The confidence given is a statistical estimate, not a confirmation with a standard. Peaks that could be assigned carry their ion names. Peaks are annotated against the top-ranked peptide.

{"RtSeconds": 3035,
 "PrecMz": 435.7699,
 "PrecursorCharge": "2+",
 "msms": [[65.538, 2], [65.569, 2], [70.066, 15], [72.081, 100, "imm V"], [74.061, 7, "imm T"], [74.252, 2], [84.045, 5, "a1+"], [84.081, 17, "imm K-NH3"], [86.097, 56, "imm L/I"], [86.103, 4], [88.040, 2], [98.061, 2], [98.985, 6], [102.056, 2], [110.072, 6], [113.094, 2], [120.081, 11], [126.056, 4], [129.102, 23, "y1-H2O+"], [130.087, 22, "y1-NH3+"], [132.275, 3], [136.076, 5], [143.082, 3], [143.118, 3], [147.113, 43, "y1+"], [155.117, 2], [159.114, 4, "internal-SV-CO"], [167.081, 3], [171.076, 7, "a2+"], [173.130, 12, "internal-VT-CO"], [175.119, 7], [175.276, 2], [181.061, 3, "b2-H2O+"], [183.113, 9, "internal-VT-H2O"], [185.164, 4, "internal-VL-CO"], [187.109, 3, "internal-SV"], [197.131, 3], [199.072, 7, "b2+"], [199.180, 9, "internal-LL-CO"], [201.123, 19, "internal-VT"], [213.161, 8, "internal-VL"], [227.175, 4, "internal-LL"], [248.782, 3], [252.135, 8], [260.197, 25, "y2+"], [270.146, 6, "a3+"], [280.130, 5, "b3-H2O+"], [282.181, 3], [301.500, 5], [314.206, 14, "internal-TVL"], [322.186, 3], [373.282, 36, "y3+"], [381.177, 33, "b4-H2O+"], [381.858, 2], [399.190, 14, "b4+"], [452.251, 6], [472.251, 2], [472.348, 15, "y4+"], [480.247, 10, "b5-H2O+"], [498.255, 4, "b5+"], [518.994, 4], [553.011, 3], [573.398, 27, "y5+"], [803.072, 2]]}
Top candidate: (-17.03)-QSVTVLLK
Confidence in the match: near certain
PTMs: cyclisation to pyroglutamate on the N-terminus | Molecular formula: C40H71N9O12 | Calculated mass: 869.5222 Da | Mass error: +3.5 ppm | Intensity explained: 80% | Bond coverage: 6 of 7 | Organism: Streptomyces peucetius | Neutral mass: 869.525 Da

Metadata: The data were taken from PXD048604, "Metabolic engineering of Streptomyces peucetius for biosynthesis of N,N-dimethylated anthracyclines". The sample was obtained from Streptomyces peucetius subsp. caesius. The industrial Streptomyces peucetius strain G001 was engineered with aclarubicin and rhodomycin pathway genes and a dnrS deletion to produce N,N-dimethylated anthracyclines. Label-free quantitative proteomics of the engineered strain MAG304, grown in E1 medium and harvested after 2, 3 or 4 days, was used to check whether the P450 DoxA is abundant enough. Cleaved with trypsin. The mass spectrometer used was Q Exactive HF, with HCD as the fragmentation method.